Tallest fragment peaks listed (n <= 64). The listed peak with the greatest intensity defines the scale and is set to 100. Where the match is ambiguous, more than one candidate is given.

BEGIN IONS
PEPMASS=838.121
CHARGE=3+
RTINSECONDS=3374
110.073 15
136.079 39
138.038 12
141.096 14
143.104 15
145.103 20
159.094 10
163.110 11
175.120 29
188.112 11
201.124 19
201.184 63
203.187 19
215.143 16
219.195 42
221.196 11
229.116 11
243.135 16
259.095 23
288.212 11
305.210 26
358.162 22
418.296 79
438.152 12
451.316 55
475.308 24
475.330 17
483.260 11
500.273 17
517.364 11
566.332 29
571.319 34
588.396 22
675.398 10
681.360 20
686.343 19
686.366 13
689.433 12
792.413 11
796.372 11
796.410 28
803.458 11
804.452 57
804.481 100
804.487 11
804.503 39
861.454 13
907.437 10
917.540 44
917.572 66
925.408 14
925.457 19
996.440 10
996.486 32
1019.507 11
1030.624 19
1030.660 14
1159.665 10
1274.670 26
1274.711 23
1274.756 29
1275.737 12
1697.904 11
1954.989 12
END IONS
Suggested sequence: [+304.2054]-LGLTDLLEDLEAEDDDK[+304.2054]
Probability correct: 99%
Close rivals: nothing close
Modifications: an iTRAQ 8-plex tag on the N-terminus and an iTRAQ 8-plex tag on K17
Molecular formula: C94[13C]14H178N24[15N]2O41
Calculated monoisotopic mass: 2511.3053 Da
Explained intensity: 35%
Bond coverage: 13 of 16
Organism: Arachis hypogaea
Order taken from the database: T4-D5, L10-E11
Peak identities: 358.162 internal LED | 418.296 b1 | 451.316 y1 | 588.396 b3 | 681.360 y3 | 796.410 y4 | 804.481 b5 | 907.437 y5-18 | 917.572 b6 | 925.457 y5 | 996.486 y6 | 1019.507 y15^2+ | 1030.660 b7 | 1159.665 b8 | 1274.711 b9

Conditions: Source species: Arachis hypogaea. Sample details: run type: fraction series; material: shell; extract: high-pH reversed-phase peptide fraction; itraq channels: mixed treatment conditions. For digestion, trypsin was used. Spectra were acquired on TripleTOF 5600.